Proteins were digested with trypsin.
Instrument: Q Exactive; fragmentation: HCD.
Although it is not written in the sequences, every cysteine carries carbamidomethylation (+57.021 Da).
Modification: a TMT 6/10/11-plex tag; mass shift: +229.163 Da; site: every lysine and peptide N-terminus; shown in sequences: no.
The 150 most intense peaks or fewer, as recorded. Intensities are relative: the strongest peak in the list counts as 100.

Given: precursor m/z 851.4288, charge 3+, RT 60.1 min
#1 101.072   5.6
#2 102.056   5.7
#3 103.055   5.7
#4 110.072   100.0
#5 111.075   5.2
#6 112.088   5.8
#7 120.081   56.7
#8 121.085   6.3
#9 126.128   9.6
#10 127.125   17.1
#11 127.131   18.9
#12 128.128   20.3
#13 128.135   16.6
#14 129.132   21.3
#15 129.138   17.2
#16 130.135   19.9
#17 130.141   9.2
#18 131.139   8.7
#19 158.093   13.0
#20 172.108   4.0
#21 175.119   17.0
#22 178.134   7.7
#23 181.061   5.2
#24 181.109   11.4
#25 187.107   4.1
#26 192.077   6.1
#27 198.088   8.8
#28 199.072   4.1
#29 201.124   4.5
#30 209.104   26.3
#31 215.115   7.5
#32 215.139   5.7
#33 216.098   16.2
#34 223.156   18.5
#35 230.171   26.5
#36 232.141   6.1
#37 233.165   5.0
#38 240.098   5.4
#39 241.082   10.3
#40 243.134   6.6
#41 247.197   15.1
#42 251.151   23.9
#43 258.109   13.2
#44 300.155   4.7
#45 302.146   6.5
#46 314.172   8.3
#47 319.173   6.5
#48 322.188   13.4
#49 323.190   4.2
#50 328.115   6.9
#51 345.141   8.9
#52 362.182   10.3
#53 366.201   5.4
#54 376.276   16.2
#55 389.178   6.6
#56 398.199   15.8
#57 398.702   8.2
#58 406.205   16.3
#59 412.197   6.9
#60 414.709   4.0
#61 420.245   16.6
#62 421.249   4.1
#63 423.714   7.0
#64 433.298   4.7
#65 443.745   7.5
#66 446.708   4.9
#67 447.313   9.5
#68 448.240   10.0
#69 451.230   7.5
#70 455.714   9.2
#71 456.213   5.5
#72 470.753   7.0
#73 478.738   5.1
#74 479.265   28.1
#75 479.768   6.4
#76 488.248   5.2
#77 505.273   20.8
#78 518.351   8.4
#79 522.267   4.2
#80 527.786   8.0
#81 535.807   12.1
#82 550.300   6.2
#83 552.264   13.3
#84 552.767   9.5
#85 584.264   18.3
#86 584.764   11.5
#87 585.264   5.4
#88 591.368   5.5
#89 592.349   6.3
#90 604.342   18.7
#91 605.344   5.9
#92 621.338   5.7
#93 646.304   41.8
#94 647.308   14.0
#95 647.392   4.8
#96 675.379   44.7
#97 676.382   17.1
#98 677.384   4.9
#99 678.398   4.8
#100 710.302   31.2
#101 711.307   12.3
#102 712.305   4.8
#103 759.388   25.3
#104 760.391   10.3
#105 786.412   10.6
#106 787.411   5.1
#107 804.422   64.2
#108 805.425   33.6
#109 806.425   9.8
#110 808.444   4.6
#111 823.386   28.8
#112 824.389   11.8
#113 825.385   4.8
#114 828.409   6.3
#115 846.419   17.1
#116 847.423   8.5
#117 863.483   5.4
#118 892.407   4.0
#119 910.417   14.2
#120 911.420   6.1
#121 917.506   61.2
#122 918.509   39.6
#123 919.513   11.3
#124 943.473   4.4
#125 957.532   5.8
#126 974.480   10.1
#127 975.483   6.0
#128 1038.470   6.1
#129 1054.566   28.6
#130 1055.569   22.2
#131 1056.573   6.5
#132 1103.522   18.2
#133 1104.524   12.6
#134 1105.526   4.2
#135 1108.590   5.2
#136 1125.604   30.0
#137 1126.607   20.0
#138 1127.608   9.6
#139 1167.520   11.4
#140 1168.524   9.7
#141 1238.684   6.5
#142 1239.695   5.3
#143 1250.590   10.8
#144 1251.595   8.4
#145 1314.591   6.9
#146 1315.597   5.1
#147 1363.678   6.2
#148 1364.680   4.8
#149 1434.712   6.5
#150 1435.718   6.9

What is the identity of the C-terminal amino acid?
Arginine [R].

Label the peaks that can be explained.
175.119: y1
232.141: y2
319.173: y3
406.205: y4
505.273: y5
604.342: y6
675.379: y7
804.422: y8
917.506: y9
1054.566: y10
527.786: y10 2+
1125.604: y11
1238.684: y12
448.240: b1
710.302: b3
823.386: b4
910.417: b5
1038.470: b6
1167.520: b7
1314.591: b8
158.093: y1-NH3
215.115: y2-NH3
302.146: y3-NH3
389.178: y4-NH3
488.248: y5-NH3
786.412: y8-H2O
646.304: b3-CH4SO
759.388: b4-CH4SO
846.419: b5-CH4SO
892.407: b5-H2O
974.480: b6-CH4SO
1103.522: b7-CH4SO
1250.590: b8-CH4SO
1363.678: b9-CH4SO
1434.712: b10-CH4SO
420.245: a1
181.109: internal AH-CO
187.107: internal VS
198.088: internal SQ-H2O
201.124: internal IS
209.104: internal AH
215.139: internal LE-CO
216.098: internal SQ
223.156: internal HL-CO
240.098: internal QE-H2O
243.134: internal LE
251.151: internal HL
258.109: internal QE
300.155: internal EAV
314.172: internal LEA
322.188: internal IAH
345.141: internal SQE
451.230: internal AHLE
101.072: immonium Q
102.056: immonium E
110.072: immonium H
112.088: immonium R-NH3
120.081: immonium F
230.171: intact tag
126.128: reporter
127.125: reporter
127.131: reporter
128.128: reporter
128.135: reporter
129.132: reporter
129.138: reporter
130.135: reporter
130.141: reporter
131.139: reporter
111.075: immonium H M+1
121.085: immonium F M+1
323.190: internal IAH M+1
421.249: a1 M+1
605.344: y6 M+1
647.308: b3-CH4SO M+1
676.382: y7 M+1
677.384: y7 M+2
711.307: b3 M+1
712.305: b3 M+2
760.391: b4-CH4SO M+1
787.411: y8-H2O M+1
805.425: y8 M+1
806.425: y8 M+2
824.389: b4 M+1
847.423: b5-CH4SO M+1
911.420: b5 M+1
918.509: y9 M+1
919.513: y9 M+2
975.483: b6-CH4SO M+1
1055.569: y10 M+1
1056.573: y10 M+2
1104.524: b7-CH4SO M+1
1105.526: b7-CH4SO M+2
1126.607: y11 M+1
1127.608: y11 M+2
1168.524: b7 M+1
1239.695: y12 M+1
1251.595: b8-CH4SO M+1
1315.597: b8 M+1
1364.680: b9-CH4SO M+1
1435.718: b10-CH4SO M+1

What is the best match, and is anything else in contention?
W[Dioxidation]M[Oxidation]DISQEFIAHLEAVVSSGR [0.90]

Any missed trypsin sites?
Count: 0.

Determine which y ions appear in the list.
y1, y2, y3, y4, y5, y6, y7, y8, y9, y10, y11 and y12.

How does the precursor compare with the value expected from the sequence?
The theoretical value, m/z 851.4266, yields a relative error of +2.6 ppm.